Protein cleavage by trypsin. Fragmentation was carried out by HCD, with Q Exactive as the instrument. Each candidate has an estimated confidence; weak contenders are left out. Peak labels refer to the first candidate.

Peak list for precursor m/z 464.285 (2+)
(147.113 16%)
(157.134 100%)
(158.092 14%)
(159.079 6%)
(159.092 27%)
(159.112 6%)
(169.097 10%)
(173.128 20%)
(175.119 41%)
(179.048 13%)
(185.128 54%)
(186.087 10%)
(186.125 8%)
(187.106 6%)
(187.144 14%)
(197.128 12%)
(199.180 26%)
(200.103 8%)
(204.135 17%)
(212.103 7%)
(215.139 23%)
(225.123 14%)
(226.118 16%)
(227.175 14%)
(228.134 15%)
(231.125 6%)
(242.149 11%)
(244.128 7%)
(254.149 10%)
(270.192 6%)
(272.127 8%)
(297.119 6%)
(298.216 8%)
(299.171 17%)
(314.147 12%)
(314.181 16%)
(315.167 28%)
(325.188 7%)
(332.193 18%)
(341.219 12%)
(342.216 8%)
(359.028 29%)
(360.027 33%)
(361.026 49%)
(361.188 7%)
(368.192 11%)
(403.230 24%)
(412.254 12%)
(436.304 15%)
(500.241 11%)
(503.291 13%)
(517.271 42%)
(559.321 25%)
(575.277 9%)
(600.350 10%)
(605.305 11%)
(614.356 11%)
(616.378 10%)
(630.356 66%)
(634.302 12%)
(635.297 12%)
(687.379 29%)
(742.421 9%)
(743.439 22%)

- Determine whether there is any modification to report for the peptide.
  Modifications to report: none.

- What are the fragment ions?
  y1+ +K at 147.113, y2+ +G at 204.135, y3+ +Q at 332.193, y4+ +A at 403.230, y5+ +N at 517.271, y6+ +L at 630.356, y7+ +I at 743.439, b2+ +AL at 185.128, b3+ +I at 298.216, y2-H2O+ at 186.125, y2-NH3+ at 187.106, y3-H2O+ at 314.181, y3-NH3+ at 315.167, y5-NH3+ at 500.241, a2+ at 157.134, int LNA at 299.171, int NAQ at 314.147, int ILN at 341.219, int ILNA at 412.254

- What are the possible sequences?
  ALILNAQGK (confidence 0.99)